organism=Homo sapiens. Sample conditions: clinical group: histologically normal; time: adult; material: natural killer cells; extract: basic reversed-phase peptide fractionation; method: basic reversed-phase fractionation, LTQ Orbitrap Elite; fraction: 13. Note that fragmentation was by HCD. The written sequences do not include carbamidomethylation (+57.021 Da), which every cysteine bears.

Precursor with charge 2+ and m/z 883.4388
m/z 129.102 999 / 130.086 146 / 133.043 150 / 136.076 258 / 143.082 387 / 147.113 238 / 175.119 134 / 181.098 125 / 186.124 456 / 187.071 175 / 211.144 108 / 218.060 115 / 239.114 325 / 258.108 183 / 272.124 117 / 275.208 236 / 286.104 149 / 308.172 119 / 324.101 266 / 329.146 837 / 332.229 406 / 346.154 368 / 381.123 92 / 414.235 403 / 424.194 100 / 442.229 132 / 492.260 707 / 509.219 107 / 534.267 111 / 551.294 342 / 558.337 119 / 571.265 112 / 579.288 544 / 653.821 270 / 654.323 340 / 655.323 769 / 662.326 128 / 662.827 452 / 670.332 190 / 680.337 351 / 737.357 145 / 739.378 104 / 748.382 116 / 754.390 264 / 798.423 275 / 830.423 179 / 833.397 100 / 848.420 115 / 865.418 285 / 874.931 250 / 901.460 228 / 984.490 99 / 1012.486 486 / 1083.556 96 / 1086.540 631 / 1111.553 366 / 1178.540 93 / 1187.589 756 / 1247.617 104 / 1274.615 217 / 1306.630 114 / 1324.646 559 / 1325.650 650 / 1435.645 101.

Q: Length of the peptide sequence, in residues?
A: The peptide has 16 residues.

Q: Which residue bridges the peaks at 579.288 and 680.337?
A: Spacing 101.049 -> threonine (T), residue mass 101.048.

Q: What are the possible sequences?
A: AAEGIHTGQFVYCGKK
Probability: 99%

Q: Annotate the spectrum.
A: 129.10 is y1-H2O, 130.09 is y1-NH3, 133.04 is Imm-C(cam), 136.08 is Imm-Y, 143.08 is b2, 147.11 is y1, 186.12 is int GK, 187.07 is int EG, 218.06 is int CG, 239.11 is int HT, 258.11 is int AEG, 272.12 is b3, 275.21 is y2, 308.17 is int GIH, 324.10 is int YC, 329.15 is b4, 332.23 is y3, 346.15 is int CGK, 381.12 is int YCG, 414.24 is a5, 424.19 is int HTGQ, 442.23 is b5, 492.26 is y4, 509.22 is int YCGK, 551.29 is a6, 579.29 is b6, 653.82 is y11-H2O(2+), 654.32 is y11-H2O(2+) M+1, 655.32 is y5, 662.33 is b7-H2O, 662.83 is y11(2+), 680.34 is b7, 737.36 is b8, 754.39 is y6, 865.42 is b9, 874.93 is parent-NH3(2+), 901.46 is y7, 984.49 is a10, 1012.49 is b10, 1083.56 is a11, 1086.54 is y9, 1111.55 is b11, 1187.59 is y10, 1274.62 is b12, 1306.63 is y11-H2O, 1324.65 is y11, 1325.65 is y11 M+1

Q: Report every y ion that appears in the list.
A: y1, y2, y3, y4, y5, y6, y7, y9, y10 and y11.